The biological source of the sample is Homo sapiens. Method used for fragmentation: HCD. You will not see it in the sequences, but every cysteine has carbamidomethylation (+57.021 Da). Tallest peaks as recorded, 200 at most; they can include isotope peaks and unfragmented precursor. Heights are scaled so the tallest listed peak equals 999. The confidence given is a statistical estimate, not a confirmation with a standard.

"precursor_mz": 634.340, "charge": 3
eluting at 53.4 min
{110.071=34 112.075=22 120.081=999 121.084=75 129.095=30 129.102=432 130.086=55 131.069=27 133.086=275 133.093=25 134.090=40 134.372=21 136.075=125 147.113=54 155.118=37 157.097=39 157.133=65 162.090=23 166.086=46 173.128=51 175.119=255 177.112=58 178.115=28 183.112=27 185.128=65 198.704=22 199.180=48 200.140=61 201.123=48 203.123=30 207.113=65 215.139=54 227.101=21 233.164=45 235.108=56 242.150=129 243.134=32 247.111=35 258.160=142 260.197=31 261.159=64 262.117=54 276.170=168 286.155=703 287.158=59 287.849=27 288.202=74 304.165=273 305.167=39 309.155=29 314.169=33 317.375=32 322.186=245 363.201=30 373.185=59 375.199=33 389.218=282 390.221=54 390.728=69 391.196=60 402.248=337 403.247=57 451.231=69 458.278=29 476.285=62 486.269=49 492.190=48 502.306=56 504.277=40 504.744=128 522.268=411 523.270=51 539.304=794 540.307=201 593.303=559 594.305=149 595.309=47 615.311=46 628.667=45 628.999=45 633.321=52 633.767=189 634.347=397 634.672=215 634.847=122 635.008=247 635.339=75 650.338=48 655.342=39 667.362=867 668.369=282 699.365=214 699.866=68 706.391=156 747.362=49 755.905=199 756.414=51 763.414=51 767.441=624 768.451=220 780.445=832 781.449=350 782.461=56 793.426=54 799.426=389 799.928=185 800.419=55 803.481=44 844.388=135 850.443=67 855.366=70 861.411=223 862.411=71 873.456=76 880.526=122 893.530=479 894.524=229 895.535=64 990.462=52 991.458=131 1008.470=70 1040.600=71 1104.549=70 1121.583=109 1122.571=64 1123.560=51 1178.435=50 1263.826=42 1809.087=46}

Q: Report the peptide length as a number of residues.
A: Residue count: 15.

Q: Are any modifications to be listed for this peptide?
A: None.

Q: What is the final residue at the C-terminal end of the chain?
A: Residue: arginine (R).

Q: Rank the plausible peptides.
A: RFSLENNFLLQHNIR (prob. 0.99)

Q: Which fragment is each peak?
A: 175.119 y1 +R, 288.202 y2 +I, 402.248 y3 +N, 539.304 y4 +H, 667.362 y5 +Q, 780.445 y6 +L, 390.728 y6++, 893.530 y7 +L, 1040.600 y8 +F, 699.365 y11++ +ENN, 755.905 y12++ +L, 504.277 y12+++, 799.426 y13++ +S, 861.411 b7, 504.744 b8++ +F, 1121.583 b9 +L, 650.338 y5-NH3, 763.414 y6-NH3, 844.388 b7-NH3, 991.458 b8-NH3, 1104.549 b9-NH3, 628.667 prec-NH3+++, 634.347 prec+++, 173.128 int SL-CO, 183.112 int SL-H2O, 201.123 int SL, 207.113 int FS-CO, 215.139 int LE-CO, 233.164 int FL-CO, 235.108 int FS, 242.150 int LQ, 243.134 int LE, 261.159 int FL, 262.117 int NF, 375.199 int NFL, 110.071 immonium H, 120.081 immonium F, 121.084 immonium F iso1, 403.247 y3 iso1, 540.307 y4 iso1, 628.999 prec-NH3+++ iso1, 668.369 y5 iso1, 699.866 y11++ iso1, 781.449 y6 iso1, 799.928 y13++ iso1, 862.411 b7 iso1